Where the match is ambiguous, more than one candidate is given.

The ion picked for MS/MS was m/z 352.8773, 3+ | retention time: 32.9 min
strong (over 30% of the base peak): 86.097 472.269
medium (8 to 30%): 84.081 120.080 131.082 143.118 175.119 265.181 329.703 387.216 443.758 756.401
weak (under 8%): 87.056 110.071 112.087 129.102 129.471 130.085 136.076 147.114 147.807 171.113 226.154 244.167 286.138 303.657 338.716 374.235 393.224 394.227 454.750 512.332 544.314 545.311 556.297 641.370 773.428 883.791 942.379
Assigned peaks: Imm-L/I 86.10; Imm-R-NH3 112.09; a2 143.12; b2 171.11; y1 175.12; y4^2+ 265.18; internal GID 286.14; y5^2+ 329.70; y6^2+ 387.22; y7^2+ 443.76; y8^2+ 472.27; y4-NH3 512.33; y5-NH3 641.37; y6-NH3 756.40; y6 773.43
Best hit: LGIDEVRVR
Probability correct: 0.99
Chemical formula: C45H81N15O14
Calculated monoisotopic mass: 1055.6087 Da
Error: +1.3 ppm
Explained intensity: 77%
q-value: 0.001
Measured neutral mass: 1055.610 Da
Order not shown by the fragments: V6-V8

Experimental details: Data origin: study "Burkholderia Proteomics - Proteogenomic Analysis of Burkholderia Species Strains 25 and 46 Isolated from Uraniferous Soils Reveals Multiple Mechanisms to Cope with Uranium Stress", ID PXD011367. This sample is of Burkholderia sp. H5.7(2011) origin. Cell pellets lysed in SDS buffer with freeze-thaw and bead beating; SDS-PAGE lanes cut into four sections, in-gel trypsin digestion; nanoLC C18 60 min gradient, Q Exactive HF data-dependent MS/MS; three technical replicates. The sample: strain: SRS-46; genome: SAMN08567954; material: cells; treatment: uranyl nitrate; dose: 1000 µM uranium; time: 1 day; medium: 4 M medium with 0.04% yeast extract. The protease here was trypsin.